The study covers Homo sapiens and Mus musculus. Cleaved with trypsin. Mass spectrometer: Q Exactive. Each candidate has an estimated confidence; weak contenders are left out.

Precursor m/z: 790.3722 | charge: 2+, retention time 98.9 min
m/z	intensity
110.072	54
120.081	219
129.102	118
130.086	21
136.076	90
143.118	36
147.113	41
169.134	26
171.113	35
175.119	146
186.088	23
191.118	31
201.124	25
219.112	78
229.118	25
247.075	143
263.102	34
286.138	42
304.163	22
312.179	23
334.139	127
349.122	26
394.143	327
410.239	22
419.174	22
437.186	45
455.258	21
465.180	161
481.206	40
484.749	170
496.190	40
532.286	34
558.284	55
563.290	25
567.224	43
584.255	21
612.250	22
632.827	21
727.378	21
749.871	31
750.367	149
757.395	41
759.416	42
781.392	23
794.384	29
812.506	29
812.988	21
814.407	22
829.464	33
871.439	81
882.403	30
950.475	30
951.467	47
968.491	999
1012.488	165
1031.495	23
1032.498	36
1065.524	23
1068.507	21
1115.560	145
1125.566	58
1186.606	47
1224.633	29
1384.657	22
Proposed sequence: MDFAFPGSTNSLHR [very high]
PTMs: none
Elemental formula: C69H102N20O21S
Calculated monoisotopic mass: 1578.7249 Da
Precursor error: +3.1 ppm
Matched intensity: 67%
Cleavages seen: 8 of 13
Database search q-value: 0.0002
Protein match: Integrin beta-4 (ITGB4, P16144)
Residues: 1447-1460
Organism: Homo sapiens
Order not shown by the fragments: M1-D2, G7-S8, T9-L12
Assignments:
m/z 968.491: y9+
m/z 394.143: b3+
m/z 120.081: imm F
m/z 484.749: y9++
m/z 465.180: b4+
m/z 175.119: y1+
m/z 1115.560: y10+
m/z 247.075: b2+
m/z 334.139: internal-DFA
m/z 871.439: y8+
m/z 219.112: internal-FA
m/z 558.284: y10++
m/z 110.072: imm H
m/z 951.467: y9-NH3+
m/z 1186.606: y11+
m/z 437.186: a4+
m/z 481.206: internal-DFAF
m/z 263.102: internal-DF
m/z 191.118: internal-FA-CO
m/z 950.475: y9-H2O+
m/z 201.124: internal-SL
m/z 312.179: y2+
m/z 612.250: b5+
m/z 727.378: y6+
m/z 584.255: a5+